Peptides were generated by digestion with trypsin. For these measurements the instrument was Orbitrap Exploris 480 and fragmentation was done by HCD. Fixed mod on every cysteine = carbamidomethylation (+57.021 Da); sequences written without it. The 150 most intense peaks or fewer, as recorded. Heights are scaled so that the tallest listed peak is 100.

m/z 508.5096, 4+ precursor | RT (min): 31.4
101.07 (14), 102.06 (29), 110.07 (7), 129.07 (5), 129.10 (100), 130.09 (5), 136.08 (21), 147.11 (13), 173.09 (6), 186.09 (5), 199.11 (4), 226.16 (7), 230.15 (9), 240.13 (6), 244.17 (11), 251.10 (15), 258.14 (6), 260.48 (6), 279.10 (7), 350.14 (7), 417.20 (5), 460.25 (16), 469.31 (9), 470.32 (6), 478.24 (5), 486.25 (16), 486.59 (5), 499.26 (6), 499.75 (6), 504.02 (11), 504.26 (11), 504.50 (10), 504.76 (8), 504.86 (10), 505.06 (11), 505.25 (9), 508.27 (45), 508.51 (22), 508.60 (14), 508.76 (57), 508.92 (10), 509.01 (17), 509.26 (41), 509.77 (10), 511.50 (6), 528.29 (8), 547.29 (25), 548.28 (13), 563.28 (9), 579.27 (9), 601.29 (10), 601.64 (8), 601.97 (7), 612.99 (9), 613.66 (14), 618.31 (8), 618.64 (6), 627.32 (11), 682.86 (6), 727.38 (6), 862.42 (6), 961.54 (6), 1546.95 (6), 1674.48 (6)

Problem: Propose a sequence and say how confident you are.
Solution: TKDYAAQKTKDYASGGAQK
Match probability: 99%
Alternatives: nothing close

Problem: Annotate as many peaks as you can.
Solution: 129.10 (y1-H2O+); 547.29 (y6+); 508.51 (prec++++); 136.08 (imm Y); 460.25 (y5+); 101.07 (imm Q); 147.11 (y1+); 504.26 (b9++); 627.32 (y12++); 601.29 (y17+++); 563.28 (y11++); 579.27 (b5+); 230.15 (b2+); 618.31 (y7+); 504.76 (b9++ 13C); 350.14 (int(DYA)); 173.09 (b3++); 258.14 (y2-NH3+); 186.09 (int(GGA)); 130.09 (y1-NH3+)